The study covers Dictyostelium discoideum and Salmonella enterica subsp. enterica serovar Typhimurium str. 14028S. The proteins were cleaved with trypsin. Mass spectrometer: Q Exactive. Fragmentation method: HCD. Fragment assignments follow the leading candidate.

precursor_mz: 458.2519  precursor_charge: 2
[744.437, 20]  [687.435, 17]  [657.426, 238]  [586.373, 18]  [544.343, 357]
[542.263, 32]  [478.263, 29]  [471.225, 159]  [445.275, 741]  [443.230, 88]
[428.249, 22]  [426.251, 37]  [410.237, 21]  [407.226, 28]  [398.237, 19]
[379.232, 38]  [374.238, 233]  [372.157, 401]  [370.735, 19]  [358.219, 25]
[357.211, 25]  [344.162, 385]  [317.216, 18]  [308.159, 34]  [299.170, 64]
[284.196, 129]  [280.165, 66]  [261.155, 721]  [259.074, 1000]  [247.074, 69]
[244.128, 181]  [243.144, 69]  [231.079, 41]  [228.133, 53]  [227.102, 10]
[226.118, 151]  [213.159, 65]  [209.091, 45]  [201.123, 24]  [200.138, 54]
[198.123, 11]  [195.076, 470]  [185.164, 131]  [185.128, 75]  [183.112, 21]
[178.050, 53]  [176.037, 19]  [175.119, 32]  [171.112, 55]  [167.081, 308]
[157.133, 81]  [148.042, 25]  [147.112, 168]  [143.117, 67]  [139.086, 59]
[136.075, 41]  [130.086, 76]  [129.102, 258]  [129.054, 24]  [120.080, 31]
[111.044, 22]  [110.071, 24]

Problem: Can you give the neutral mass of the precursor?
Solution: The expression (m/z − 1.00728) × 2 evaluates to 914.489 Da.

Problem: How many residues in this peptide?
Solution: Peptide length = 8 residues.

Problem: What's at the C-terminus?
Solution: K, lysine.

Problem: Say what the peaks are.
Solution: b2 259.074 | y4 445.275 | y2 261.155 | b2-CH4SO 195.076 | b3 372.157 | a3 344.162 | y5 544.343 | y1-H2O 129.102 | y6 657.426 | y3 374.238 | y2-NH3 244.128 | y1 147.112 | b4 471.225 | internal-IV-CO 185.164 | internal-IVA 284.196 | a4 443.230 | internal-AI-CO 157.133 | y1-NH3 130.086 | internal-AI 185.128 | y2-H2O 243.144 | internal-VA-CO 143.117 | internal-IV 213.159 | internal-AIN 299.170 | internal-VA 171.112 | internal-IN-CO 200.138 | internal-IN 228.133 | a2 231.079 | prec-CH4SO++ 426.251 | b3-CH4SO 308.159 | b5 542.263 | b5-CH4SO 478.263 | b4-CH4SO 407.226 | y3-NH3 357.211 | y4-NH3 428.249 | internal-VAIN 398.237

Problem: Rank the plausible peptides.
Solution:
* [Gln->pyro-Glu]-QM[Oxidation]IVAINK	very high

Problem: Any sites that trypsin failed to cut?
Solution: No.

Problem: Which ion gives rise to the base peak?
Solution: The peak at m/z 259.074 is the ion b2, which here means the first 2 residues (QM), charge 1+.

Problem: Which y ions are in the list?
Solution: y1, y2, y3, y4, y5 and y6.